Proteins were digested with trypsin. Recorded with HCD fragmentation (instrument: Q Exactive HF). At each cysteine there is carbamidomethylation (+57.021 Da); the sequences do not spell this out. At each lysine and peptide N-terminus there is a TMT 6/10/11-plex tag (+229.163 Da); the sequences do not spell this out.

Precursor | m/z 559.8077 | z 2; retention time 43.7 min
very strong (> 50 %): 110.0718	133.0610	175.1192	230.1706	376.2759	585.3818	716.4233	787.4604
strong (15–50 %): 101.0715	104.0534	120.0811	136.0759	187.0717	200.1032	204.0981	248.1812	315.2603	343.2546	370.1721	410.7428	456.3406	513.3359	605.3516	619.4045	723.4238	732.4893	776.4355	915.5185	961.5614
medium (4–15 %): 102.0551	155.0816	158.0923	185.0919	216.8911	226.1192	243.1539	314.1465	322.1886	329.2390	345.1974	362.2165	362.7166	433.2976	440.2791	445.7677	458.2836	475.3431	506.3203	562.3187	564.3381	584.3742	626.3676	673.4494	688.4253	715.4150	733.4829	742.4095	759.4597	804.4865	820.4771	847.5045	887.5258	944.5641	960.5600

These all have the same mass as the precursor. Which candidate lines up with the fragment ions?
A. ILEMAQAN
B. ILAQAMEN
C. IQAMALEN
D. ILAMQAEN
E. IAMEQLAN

Chosen: A (ILEMAQAN). Count of matched b and y ions: 8 for A, 3 for B, 2 for C, 3 for D and 4 for E.

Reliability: confident
Fragment matches:
716.4233,b4
585.3818,b3
230.1706,tag ion
133.0610,y1
787.4604,b5
343.2546,b1
101.0715,immonium Q
104.0534,immonium M
204.0981,y2
187.0717,y2-NH3
915.5185,b6
315.2603,a1
456.3406,b2
688.4253,a4
887.5258,a6
102.0551,immonium E
314.1465,y3-H2O
759.4597,a5